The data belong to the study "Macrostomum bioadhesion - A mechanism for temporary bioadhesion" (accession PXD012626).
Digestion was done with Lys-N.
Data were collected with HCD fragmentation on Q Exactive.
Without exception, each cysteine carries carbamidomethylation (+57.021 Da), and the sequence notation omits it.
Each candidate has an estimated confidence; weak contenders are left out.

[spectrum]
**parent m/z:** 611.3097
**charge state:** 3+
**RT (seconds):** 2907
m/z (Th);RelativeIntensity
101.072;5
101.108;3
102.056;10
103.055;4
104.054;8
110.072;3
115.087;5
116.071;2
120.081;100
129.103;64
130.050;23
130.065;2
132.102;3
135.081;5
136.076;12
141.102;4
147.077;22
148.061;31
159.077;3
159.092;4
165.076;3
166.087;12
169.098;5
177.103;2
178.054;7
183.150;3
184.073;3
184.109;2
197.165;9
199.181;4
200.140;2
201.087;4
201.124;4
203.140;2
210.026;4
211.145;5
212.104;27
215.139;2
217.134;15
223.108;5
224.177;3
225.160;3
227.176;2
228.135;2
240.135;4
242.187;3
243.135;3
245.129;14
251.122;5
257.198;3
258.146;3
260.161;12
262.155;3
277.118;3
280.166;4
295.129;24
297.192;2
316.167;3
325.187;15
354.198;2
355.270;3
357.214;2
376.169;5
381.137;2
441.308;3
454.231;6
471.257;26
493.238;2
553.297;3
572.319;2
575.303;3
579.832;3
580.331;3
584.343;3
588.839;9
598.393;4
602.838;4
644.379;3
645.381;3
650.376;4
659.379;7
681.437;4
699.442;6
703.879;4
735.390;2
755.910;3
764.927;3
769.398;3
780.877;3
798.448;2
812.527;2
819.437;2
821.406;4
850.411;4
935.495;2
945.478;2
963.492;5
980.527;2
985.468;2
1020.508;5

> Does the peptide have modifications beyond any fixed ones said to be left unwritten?
No modifications to list.

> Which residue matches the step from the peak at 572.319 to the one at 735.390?
The match is tyrosine (Y): gap 163.071, residue mass 163.063.

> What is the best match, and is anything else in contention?
KKEWYDIKAPFMFE
Match confidence: 0.99

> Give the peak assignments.
y1 at 148.061; y2 at 295.129; b2 at 257.198; b2++ at 129.103; b4 at 572.319; b5 at 735.390; b6 at 850.411; b7 at 963.492; b11++ at 703.879; b12++ at 769.398; y1-H2O at 130.050; y2-H2O at 277.118; b7-H2O at 945.478; a1 at 101.108; a7 at 935.495; int AP-CO at 141.102; int AP at 169.098; int KA at 200.140; int PF-CO at 217.134; int KE-H2O at 240.135; int IK at 242.187; int PF at 245.129; int KE at 258.146; int KAP at 297.192; int APF at 316.167; int DIK at 357.214; int PFM at 376.169; immonium E at 102.056; immonium M at 104.054; immonium F at 120.081; immonium Y at 136.076; immonium W at 159.092

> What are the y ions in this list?
y1 and y2.

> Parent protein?
40S ribosomal protein S3a (BOX15_Mlig032962g1, A0A267GAM0), residues 26 to 39 (not unique: other genes encoding it, 1).

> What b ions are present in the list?
b2, b4, b5, b6, b7, b11 and b12.

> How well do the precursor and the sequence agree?
A theoretical m/z of 611.3078 puts the error at +3.2 ppm.